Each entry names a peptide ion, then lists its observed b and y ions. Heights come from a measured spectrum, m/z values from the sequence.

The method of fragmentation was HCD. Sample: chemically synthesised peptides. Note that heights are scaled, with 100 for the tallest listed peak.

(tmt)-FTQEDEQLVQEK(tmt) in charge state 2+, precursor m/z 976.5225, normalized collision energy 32
376.276|91 [y1]
377.239|59 [b1]
478.286|37 [b2]
487.298|4 [y6^2+]
505.318|56 [y2]
606.345|31 [b3]
633.377|100 [y3]
732.445|57 [y4]
735.387|38 [b4]
845.529|32 [y5]
850.414|94 [b5]
973.588|27 [y6]
979.457|32 [b6]
1102.631|54 [y7]
1107.516|60 [b7]
1217.657|24 [y8]
1220.600|55 [b8]
1319.668|49 [b9]
1346.700|15 [y9]
1447.727|18 [b10]
1474.759|11 [y10]
1575.806|25 [y11]
1576.769|33 [b11]

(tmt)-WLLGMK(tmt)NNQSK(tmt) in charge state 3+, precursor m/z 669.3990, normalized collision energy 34
376.276|72 [y1]
416.250|88 [b1]
463.308|31 [y2]
529.334|53 [b2]
588.859|28 [y6^2+]
594.372|25 [b6^2+]
642.418|47 [b3]
651.394|19 [b7^2+]
654.379|25 [y7^2+]
682.890|100 [y8^2+]
699.439|16 [b4]
705.409|16 [y4]
708.415|28 [b8^2+]
739.432|81 [y9^2+]
772.445|19 [b9^2+]
795.974|94 [y10^2+]
815.961|9 [b10^2+]
819.452|19 [y5]
830.480|9 [b5]

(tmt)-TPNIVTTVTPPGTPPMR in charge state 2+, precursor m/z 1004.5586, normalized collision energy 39
175.119|16 [y1]
306.159|1 [y2]
331.218|100 [b1]
403.212|5 [y3]
426.723|1 [y8^2+]
428.271|1 [b2]
500.265|39 [y4]
542.314|27 [b3]
601.313|4 [y5]
655.398|30 [b4]
658.334|3 [y6]
754.466|17 [b5]
852.440|45 [y8]
855.514|8 [b6]
953.487|16 [y9]
956.561|9 [b7]
1052.556|9 [y10]
1055.630|7 [b8]
1153.603|12 [y11]
1156.677|9 [b9]
1254.651|25 [y12]
1353.719|18 [y13]
1466.804|3 [y14]
1580.846|2 [y15]
1677.899|21 [y16]

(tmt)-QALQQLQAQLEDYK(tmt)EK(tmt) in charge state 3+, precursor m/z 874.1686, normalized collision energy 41
358.229|81 [b1]
376.276|40 [y1]
429.266|100 [b2]
431.792|5 [y3^2+]
505.318|25 [y2]
513.323|45 [y4^2+]
542.350|83 [b3]
570.837|8 [y5^2+]
635.358|5 [y6^2+]
670.409|69 [b4]
691.900|5 [y7^2+]
755.930|3 [y8^2+]
791.448|6 [y9^2+]
798.467|66 [b5]
855.477|2 [y10^2+]
862.576|10 [y3]
911.551|22 [b6]
912.019|2 [y11^2+]
1025.640|18 [y4]
1039.610|13 [b7]
1110.647|6 [b8]
1132.139|1 [y15^2+]
1140.667|10 [y5]
1238.705|4 [b9]
1269.709|9 [y6]
1382.793|7 [y7]
1510.852|2 [y8]
1581.889|5 [y9]
1595.859|2 [b12]
1709.947|1 [y10]
1823.031|1 [y11]

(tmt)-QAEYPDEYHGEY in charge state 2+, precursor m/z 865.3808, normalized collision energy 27
182.081|2 [y1]
358.229|8 [b1]
429.266|5 [b2]
505.204|39 [y4]
558.308|20 [b3]
668.267|12 [y5]
681.812|57 [b9^2+]
710.323|50 [b10^2+]
721.372|39 [b4]
774.844|100 [b11^2+]
797.310|9 [y6]
818.425|1 [b5]
933.452|26 [b6]
1009.390|10 [y8]
1062.494|40 [b7]
1172.453|5 [y9]
1225.557|61 [b8]
1301.496|1 [y10]
1362.616|2 [b9]
1372.533|3 [y11]